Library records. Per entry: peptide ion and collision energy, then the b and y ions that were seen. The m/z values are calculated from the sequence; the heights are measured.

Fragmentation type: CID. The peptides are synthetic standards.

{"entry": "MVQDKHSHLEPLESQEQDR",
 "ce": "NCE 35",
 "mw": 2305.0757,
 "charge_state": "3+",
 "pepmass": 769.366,
 "peaks": [[1544.753, 1, "b13"], [1343.644, 4, "y11"], [1230.560, 15, "y10"], [1205.573, 20, "b10"], [1101.517, 100, "y9"], [1088.025, 3, "y18^2+"], [1076.531, 8, "b9"], [1066.489, 17, "b18^2+"], [1038.491, 15, "y17^2+"], [1008.976, 1, "b17^2+"], [1004.464, 11, "y8"], [963.447, 10, "b8"], [916.948, 19, "y15^2+"], [891.380, 23, "y7"], [880.425, 10, "b15^2+"], [852.900, 19, "y14^2+"], [784.371, 10, "y13^2+"], [762.338, 28, "y6"], [739.356, 24, "b6"], [708.359, 18, "b12^2+"], [675.306, 14, "y5"], [672.326, 8, "y11^2+"], [651.817, 8, "b11^2+"], [615.784, 5, "y10^2+"], [603.290, 73, "b10^2+"], [602.297, 13, "b5"], [551.262, 45, "y9^2+"], [547.247, 12, "y4"], [538.769, 24, "b9^2+"], [482.227, 6, "b8^2+"], [474.202, 10, "b4"], [446.194, 2, "y7^2+"], [418.204, 7, "y3"], [381.672, 1, "y6^2+"], [370.181, 3, "b6^2+"], [359.175, 4, "b3"], [338.156, 4, "y5^2+"], [290.146, 1, "y2"], [274.127, 2, "y4^2+"], [231.116, 3, "b2"]]}

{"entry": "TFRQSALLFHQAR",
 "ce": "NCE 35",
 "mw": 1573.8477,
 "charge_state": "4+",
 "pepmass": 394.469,
 "peaks": [[1064.589, 1, "b9"], [917.520, 1, "b8"], [804.436, 1, "b7"], [771.426, 1, "y6"], [700.875, 1, "b12^2+"], [691.352, 2, "b6"], [658.342, 2, "y5"], [620.315, 1, "b5"], [601.327, 1, "b10^2+"], [533.283, 1, "b4"], [521.793, 6, "y9^2+"], [511.274, 3, "y4"], [491.941, 34, "y12^3+"], [478.277, 13, "y8^2+"], [442.918, 100, "y11^3+"], [405.224, 1, "b3"], [402.722, 1, "b7^2+"], [401.221, 1, "b10^3+"], [390.884, 1, "y10^3+"], [386.217, 68, "y6^2+"], [374.215, 4, "y3"], [348.198, 2, "y9^3+"], [346.180, 6, "b6^2+"], [329.675, 9, "y5^2+"], [319.187, 2, "y8^3+"], [310.661, 3, "b5^2+"], [295.508, 3, "y7^3+"], [267.145, 3, "b4^2+"], [257.814, 2, "y6^3+"], [256.140, 3, "y4^2+"], [249.123, 4, "b2"], [246.156, 1, "y2"], [220.119, 1, "y5^3+"], [203.116, 1, "b3^2+"], [175.119, 1, "y1"], [171.096, 1, "y4^3+"]]}

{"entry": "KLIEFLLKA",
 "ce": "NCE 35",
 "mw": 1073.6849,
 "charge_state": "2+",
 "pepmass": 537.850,
 "peaks": [[985.644, 2, "b8"], [946.597, 50, "y8"], [857.549, 100, "b7"], [833.513, 51, "y7"], [744.465, 21, "b6"], [720.429, 16, "y6"], [631.381, 10, "b5"], [591.386, 16, "y5"], [493.326, 19, "b8^2+"], [484.313, 13, "b4"], [444.318, 6, "y4"], [429.278, 1, "b7^2+"], [355.270, 9, "b3"], [331.234, 8, "y3"], [316.194, 1, "b5^2+"], [296.197, 1, "y5^2+"], [242.186, 11, "b2"], [222.663, 1, "y4^2+"], [218.150, 18, "y2"]]}

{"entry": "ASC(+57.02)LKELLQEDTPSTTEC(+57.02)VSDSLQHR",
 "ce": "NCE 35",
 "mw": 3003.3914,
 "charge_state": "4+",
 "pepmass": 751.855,
 "peaks": [[1616.733, 1, "y14"], [1485.725, 1, "b13"], [1467.184, 1, "y25^2+"], [1432.649, 1, "y12"], [1423.668, 1, "y24^2+"], [1415.647, 1, "b25^2+"], [1388.673, 3, "b12"], [1343.653, 1, "y23^2+"], [1331.601, 1, "y11"], [1287.625, 1, "b11"], [1230.553, 1, "y10"], [1226.546, 1, "b22^2+"], [1172.598, 2, "b10"], [1158.542, 1, "y20^2+"], [1125.517, 1, "b20^2+"], [1101.511, 1, "y9"], [1045.458, 11, "y18^2+"], [1043.555, 6, "b9"], [1032.467, 1, "b18^2+"], [981.429, 38, "y17^2+"], [978.459, 4, "y25^3+"], [952.451, 5, "b17^2+"], [949.448, 7, "y24^3+"], [944.101, 14, "b25^3+"], [941.480, 3, "y8"], [916.908, 33, "y16^2+"], [915.497, 25, "b8"], [896.104, 11, "y23^3+"], [859.394, 21, "y15^2+"], [858.410, 6, "y22^3+"], [842.411, 4, "y7"], [837.406, 6, "b15^2+"], [815.711, 3, "y21^3+"], [808.870, 100, "y14^2+"], [802.413, 13, "b7"], [772.697, 1, "y20^3+"], [760.344, 4, "y13^2+"], [755.379, 1, "y6"], [743.366, 51, "b13^2+"], [735.003, 21, "y19^3+"], [716.828, 8, "y12^2+"], [697.308, 26, "y18^3+"], [694.840, 52, "b12^2+"], [689.329, 5, "b6"], [666.304, 4, "y11^2+"], [654.622, 3, "y17^3+"], [644.316, 14, "b11^2+"], [640.353, 3, "y5"], [611.607, 5, "y16^3+"], [586.803, 11, "b10^2+"], [573.265, 7, "y15^3+"], [560.286, 4, "b5"], [553.320, 2, "y4"], [551.259, 1, "y9^2+"], [539.583, 28, "y14^3+"], [522.281, 7, "b9^2+"], [478.221, 1, "y12^3+"], [471.244, 1, "y8^2+"], [458.252, 4, "b8^2+"], [444.538, 3, "y11^3+"], [440.236, 2, "y3"], [432.191, 4, "b4"], [421.709, 1, "y7^2+"], [401.710, 1, "b7^2+"], [345.168, 1, "b6^2+"], [320.680, 1, "y5^2+"], [319.107, 2, "b3"], [314.498, 1, "y8^3+"], [312.178, 1, "y2"], [281.475, 1, "y7^3+"], [280.647, 1, "b5^2+"], [277.164, 1, "y4^2+"], [252.465, 1, "y6^3+"]]}

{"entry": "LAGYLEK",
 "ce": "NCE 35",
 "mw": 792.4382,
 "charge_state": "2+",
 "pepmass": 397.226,
 "peaks": [[680.361, 24, "y6"], [647.340, 3, "b6"], [609.324, 100, "y5"], [552.303, 16, "y4"], [518.297, 2, "b5"], [405.213, 1, "b4"], [389.239, 4, "y3"], [305.166, 1, "y5^2+"], [276.155, 2, "y2"], [242.150, 1, "b3"], [185.128, 32, "b2"], [147.113, 2, "y1"]]}

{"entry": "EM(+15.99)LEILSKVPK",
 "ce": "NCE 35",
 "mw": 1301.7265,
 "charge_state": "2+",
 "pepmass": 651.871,
 "peaks": [[1173.691, 19, "y10"], [1156.628, 7, "b10"], [1059.575, 100, "b9"], [1026.656, 48, "y9"], [960.507, 21, "b8"], [913.572, 39, "y8"], [832.412, 8, "b7"], [784.529, 60, "y7"], [745.380, 13, "b6"], [671.445, 67, "y6"], [632.296, 13, "b5"], [587.349, 42, "y10^2+"], [578.818, 5, "b10^2+"], [558.361, 54, "y5"], [530.291, 1, "b9^2+"], [519.212, 11, "b4"], [513.832, 11, "y9^2+"], [471.329, 12, "y4"], [457.289, 2, "y8^2+"], [390.169, 8, "b3"], [343.234, 28, "y3"], [336.226, 1, "y6^2+"], [277.085, 12, "b2"], [244.166, 89, "y2"]]}

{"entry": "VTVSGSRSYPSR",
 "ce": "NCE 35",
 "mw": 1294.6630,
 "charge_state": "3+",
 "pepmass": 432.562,
 "peaks": [[937.474, 1, "b9"], [909.454, 1, "y8"], [774.410, 1, "b8"], [765.400, 1, "y6"], [687.378, 1, "b7"], [609.299, 1, "y5"], [598.805, 20, "y11^2+"], [561.283, 1, "b11^2+"], [548.281, 100, "y10^2+"], [522.267, 1, "y4"], [498.746, 46, "y9^2+"], [469.241, 3, "b9^2+"], [455.230, 18, "y8^2+"], [444.245, 1, "b5"], [426.720, 32, "y7^2+"], [387.224, 3, "b4"], [383.204, 1, "y6^2+"], [359.204, 6, "y3"], [344.193, 1, "b7^2+"], [305.153, 1, "y5^2+"], [300.192, 1, "b3"], [262.151, 1, "y2"], [201.123, 18, "b2"], [180.106, 1, "y3^2+"], [175.119, 1, "y1"]]}

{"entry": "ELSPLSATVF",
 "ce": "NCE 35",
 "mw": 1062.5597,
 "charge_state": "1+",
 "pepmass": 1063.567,
 "peaks": [[898.488, 100, "b9"], [821.440, 11, "y8"], [799.420, 18, "b8"], [734.408, 27, "y7"], [698.372, 15, "b7"], [627.335, 4, "b6"], [540.303, 4, "b5"], [524.271, 2, "y5"], [437.239, 1, "y4"], [427.219, 1, "b4"], [366.202, 1, "y3"], [330.166, 1, "b3"]]}

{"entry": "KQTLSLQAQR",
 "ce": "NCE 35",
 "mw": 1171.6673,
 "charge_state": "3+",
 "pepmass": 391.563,
 "peaks": [[870.504, 1, "b8"], [815.473, 1, "y7"], [799.467, 3, "b7"], [702.389, 1, "y6"], [671.409, 26, "b6"], [615.357, 2, "y5"], [558.325, 35, "b5"], [502.273, 68, "y4"], [499.785, 6, "b9^2+"], [471.293, 13, "b4"], [458.764, 3, "y8^2+"], [435.756, 20, "b8^2+"], [408.240, 3, "y7^2+"], [400.237, 31, "b7^2+"], [374.215, 100, "y3"], [358.208, 3, "b3"], [351.698, 8, "y6^2+"], [336.208, 18, "b6^2+"], [308.182, 18, "y5^2+"], [303.178, 18, "y2"], [279.666, 4, "b5^2+"], [257.161, 2, "b2"], [251.640, 26, "y4^2+"], [236.150, 1, "b4^2+"], [187.611, 6, "y3^2+"], [179.608, 1, "b3^2+"], [175.119, 6, "y1"], [152.092, 1, "y2^2+"], [129.084, 4, "b2^2+"]]}

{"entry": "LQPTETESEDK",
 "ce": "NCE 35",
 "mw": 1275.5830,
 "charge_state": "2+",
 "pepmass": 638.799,
 "peaks": [[1163.506, 1, "y10"], [1130.485, 1, "b10"], [1035.448, 100, "y9"], [1015.458, 1, "b9"], [938.395, 1, "y8"], [886.415, 1, "b8"], [837.347, 1, "y7"], [799.383, 1, "b7"], [708.305, 1, "y6"], [670.341, 1, "b6"], [607.257, 1, "y5"], [582.257, 1, "y10^2+"], [569.293, 1, "b5"], [518.227, 24, "y9^2+"], [478.214, 1, "y4"], [469.701, 1, "y8^2+"], [440.250, 1, "b4"], [391.182, 1, "y3"], [354.656, 1, "y6^2+"], [339.203, 1, "b3"], [304.132, 1, "y5^2+"], [262.140, 1, "y2"], [242.150, 21, "b2"]]}

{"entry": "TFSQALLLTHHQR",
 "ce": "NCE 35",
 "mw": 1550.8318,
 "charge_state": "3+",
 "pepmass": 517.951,
 "peaks": [[1249.669, 1, "b11"], [1112.610, 1, "b10"], [904.511, 1, "y7"], [874.503, 1, "b8"], [791.427, 1, "y6"], [761.419, 1, "b7"], [725.899, 3, "y12^2+"], [689.367, 1, "b12^2+"], [678.343, 1, "y5"], [652.365, 100, "y11^2+"], [648.335, 1, "b6"], [625.338, 1, "b11^2+"], [608.849, 4, "y10^2+"], [577.295, 1, "y4"], [556.809, 1, "b10^2+"], [544.820, 7, "y9^2+"], [535.251, 1, "b5"], [509.301, 5, "y8^2+"], [464.214, 1, "b4"], [452.759, 2, "y7^2+"], [440.236, 1, "y3"], [396.217, 2, "y6^2+"], [339.675, 1, "y5^2+"], [336.155, 1, "b3"], [303.178, 1, "y2"], [289.151, 1, "y4^2+"], [249.123, 10, "b2"], [175.119, 1, "y1"], [152.092, 1, "y2^2+"]]}

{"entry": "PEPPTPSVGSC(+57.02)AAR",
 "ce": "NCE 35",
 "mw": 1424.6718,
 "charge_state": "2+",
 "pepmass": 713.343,
 "peaks": [[1328.626, 1, "y13"], [1251.567, 1, "b13"], [1199.584, 2, "y12"], [1180.530, 1, "b12"], [1109.493, 1, "b11"], [1102.531, 1, "y11"], [1005.478, 1, "y10"], [949.463, 1, "b10"], [904.431, 2, "y9"], [862.430, 1, "b9"], [807.378, 1, "y8"], [805.409, 1, "b8"], [720.346, 1, "y7"], [706.341, 1, "b7"], [664.817, 1, "y13^2+"], [621.277, 1, "y6"], [619.309, 1, "b6"], [600.296, 100, "y12^2+"], [564.256, 1, "y5"], [551.769, 1, "y11^2+"], [522.256, 1, "b5"], [503.243, 1, "y10^2+"], [477.224, 1, "y4"], [452.719, 1, "y9^2+"], [421.208, 1, "b4"], [404.193, 1, "y8^2+"], [324.155, 1, "b3"], [317.193, 1, "y3"], [227.103, 1, "b2"]]}